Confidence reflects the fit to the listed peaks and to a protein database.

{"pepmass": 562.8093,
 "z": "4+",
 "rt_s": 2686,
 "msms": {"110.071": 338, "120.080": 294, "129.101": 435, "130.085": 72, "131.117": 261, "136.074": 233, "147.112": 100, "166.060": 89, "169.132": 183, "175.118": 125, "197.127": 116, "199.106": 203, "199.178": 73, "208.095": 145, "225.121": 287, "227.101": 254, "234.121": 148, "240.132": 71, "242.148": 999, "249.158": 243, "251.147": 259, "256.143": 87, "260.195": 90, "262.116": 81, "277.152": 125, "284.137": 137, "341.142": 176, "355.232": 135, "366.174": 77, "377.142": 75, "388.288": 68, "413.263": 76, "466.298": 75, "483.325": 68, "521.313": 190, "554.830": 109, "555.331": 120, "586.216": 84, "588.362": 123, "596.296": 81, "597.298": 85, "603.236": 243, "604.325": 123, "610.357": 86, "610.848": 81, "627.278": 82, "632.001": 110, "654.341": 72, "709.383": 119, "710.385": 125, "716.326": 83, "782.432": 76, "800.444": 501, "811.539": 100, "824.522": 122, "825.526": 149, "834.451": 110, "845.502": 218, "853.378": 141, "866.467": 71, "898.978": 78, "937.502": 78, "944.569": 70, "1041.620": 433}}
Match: LQLPENFDIHPVGSLAEKIQ (good)
Precursor mass error: +8.1 ppm
Intensity explained: 32%
Cleavages seen: 7 of 19
Protein: Ankyrin repeat and SOCS box protein 6 (ASB6, Q9NWX5)
Location: 340-359
Taxon: Homo sapiens
Residues the ladder does not order: L1-Q2, N6-H10, V12-A16, E17-Q20
Identified fragments:
944.569: y9
1041.620: y10
521.313: y10^2+
834.451: y15^2+
898.978: y16^2+
632.001: y17^3+
242.148: b2
355.232: b3
604.325: b10^2+
866.467: b16^2+
225.121: b2-17
110.071: immonium H
120.080: immonium F

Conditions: This sample is of Homo sapiens origin. MS/MS fragmentation: HCD.